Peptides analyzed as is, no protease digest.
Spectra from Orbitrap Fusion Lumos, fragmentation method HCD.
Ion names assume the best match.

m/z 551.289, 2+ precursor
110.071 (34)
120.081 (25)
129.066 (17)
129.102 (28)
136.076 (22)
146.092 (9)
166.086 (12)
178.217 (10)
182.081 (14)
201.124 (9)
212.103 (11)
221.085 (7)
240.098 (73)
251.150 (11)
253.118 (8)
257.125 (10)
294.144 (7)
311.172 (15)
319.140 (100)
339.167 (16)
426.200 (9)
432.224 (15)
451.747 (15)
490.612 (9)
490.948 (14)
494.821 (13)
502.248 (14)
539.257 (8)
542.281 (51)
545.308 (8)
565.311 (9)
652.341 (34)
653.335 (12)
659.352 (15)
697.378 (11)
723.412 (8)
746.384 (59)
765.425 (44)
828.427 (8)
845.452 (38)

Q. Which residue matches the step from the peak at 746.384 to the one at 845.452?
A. Observed 99.068, residue mass 99.068, matched to valine (V).

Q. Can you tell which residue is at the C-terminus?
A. Tyrosine, i.e. Y.

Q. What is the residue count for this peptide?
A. Residues: 9.

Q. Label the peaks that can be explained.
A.
| m/z | ion |
|---|---|
| 182.081 | y(1) |
| 319.140 | y(2) |
| 432.224 | y(3) |
| 545.308 | y(4) |
| 659.352 | y(5) |
| 746.384 | y(6) |
| 845.452 | y(7) |
| 257.125 | b(2) |
| 828.427 | y(7)-NH3 |
| 240.098 | b(2)-NH3 |
| 339.167 | b(3)-NH3 |
| 426.200 | b(4)-NH3 |
| 539.257 | b(5)-H2O |
| 652.341 | b(6)-H2O |
| 765.425 | b(7)-H2O |
| 451.747 | b(8)-H2O(2+) |
| 542.281 | precursor-H2O(2+) |
| 251.150 | int(IH) |
| 110.071 | immonium H |
| 136.076 | immonium Y |

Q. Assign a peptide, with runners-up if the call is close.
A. QQVSNLIHY [99%]

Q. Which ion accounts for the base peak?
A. The peak at m/z 319.140 belongs to y(2), i.e. the last 2 residues (HY), charge 1+.

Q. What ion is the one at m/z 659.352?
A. At m/z 659.352 the ion is y(5), which denotes the last 5 residues (NLIHY), charge 1+.

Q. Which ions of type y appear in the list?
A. y1, y2, y3, y4, y5, y6 and y7.